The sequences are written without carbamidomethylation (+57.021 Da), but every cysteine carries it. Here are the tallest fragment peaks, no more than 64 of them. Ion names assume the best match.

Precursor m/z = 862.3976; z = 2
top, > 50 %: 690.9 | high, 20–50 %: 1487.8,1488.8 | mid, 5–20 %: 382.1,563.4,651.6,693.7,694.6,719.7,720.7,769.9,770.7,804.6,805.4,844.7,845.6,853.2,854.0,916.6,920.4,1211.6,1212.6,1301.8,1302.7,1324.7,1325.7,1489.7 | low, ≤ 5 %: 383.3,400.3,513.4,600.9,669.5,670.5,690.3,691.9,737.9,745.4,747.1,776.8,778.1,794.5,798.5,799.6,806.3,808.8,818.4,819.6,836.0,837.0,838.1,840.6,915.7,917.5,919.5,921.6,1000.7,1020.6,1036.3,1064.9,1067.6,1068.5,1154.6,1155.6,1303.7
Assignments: {"1487.8": "y_13", "1211.6": "y_11", "1212.6": "y_11 iso1", "1324.7": "y_12", "853.2": "parent-H2O 2+", "920.4": "y_8", "1325.7": "y_12 iso1", "805.4": "y_7", "804.6": "b_7", "1154.6": "y_10", "513.4": "b_4", "1155.6": "y_10 iso1", "806.3": "y_7 iso1", "400.3": "b_3", "921.6": "y_8 iso1", "1020.6": "b_9", "1067.6": "y_9", "919.5": "b_8", "1068.5": "y_9 iso1"}
Match: HVYLGSFDTEEEAAR 0.99
Matched intensity: 29%; Cleavages seen: 8 of 14; From protein: Uncharacterized protein (CHLRE_08g385350v5, A8IYY8); Taxon: Chlamydomonas reinhardtii

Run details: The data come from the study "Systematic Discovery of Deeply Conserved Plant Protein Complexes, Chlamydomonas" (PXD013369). Species sampled: Chlamydomonas reinhardtii. Co-fractionation mass spectrometry (CF-MS) of Chlamydomonas reinhardtii native protein extracts, used to find conserved plant protein complexes. Whole-organism extract of strain UTEX 90 was separated by size exclusion and by ion exchange chromatography. An attempted nuclear extract of the cell-wall-less strain UTEX 2337 was separated by size exclusion. Each fraction was analysed by LC-MS/MS. enzyme=trypsin. Low-resolution MS/MS; allow 0.5 m/z on fragment masses.